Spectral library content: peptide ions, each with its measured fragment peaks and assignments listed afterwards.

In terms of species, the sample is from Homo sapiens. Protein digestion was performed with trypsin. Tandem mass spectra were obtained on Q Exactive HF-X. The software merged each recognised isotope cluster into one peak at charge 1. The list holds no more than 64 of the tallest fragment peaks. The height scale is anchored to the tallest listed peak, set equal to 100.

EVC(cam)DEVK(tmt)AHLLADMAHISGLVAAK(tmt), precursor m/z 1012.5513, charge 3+
101.071 <6>  102.055 <6>(a1)  110.072 <75>(Imm-H)  120.081 <14>  133.043 <9>(Imm-C(cam))
136.076 <16>  155.082 <5>  156.124 <6>  158.137 <5>  159.092 <7>
169.134 <7>  173.129 <6>  173.150 <8>  175.120 <15>  183.114 <5>
183.150 <7>  186.154 <5>  197.129 <8>  201.124 <12>(a2)  209.104 <8>(internal-AH)
211.145 <5>  213.088 <5>  223.156 <13>(internal-HL-CO)  230.171 <100>(intact tag)  248.182 <15>
251.151 <14>(internal-HL)  287.192 <5>  288.205 <25>  313.245 <5>  372.282 <5>
376.277 <40>(y1)  400.277 <7>  447.315 <26>(y2)  473.332 <5>  518.352 <38>(y3)
530.279 <5>  617.421 <21>(y4)  667.338 <6>  730.506 <6>(y5)  787.528 <18>(y6)
874.560 <60>(y7)  987.644 <20>(y8)  1089.549 <12>(b7)  1124.704 <11>(y9)  1160.587 <15>(b8)
1251.638 <6>  1269.651 <15>(a9)  1279.636 <5>(b9-H2O)  1297.645 <26>(b9)  1382.738 <6>(a10)
1410.730 <23>(b10)  1481.767 <5>  1490.877 <7>  1523.812 <17>(b11)  1594.852 <8>(b12)
1646.912 <10>  1691.869 <13>(b13-H2O)  1709.880 <51>(b13)  1840.918 <13>(b14)  1911.956 <25>(b15)
2003.010 <5>  2021.020 <11>(a16)  2049.017 <10>(b16)  3035.639 <7>(prec)
Match probability: 0.99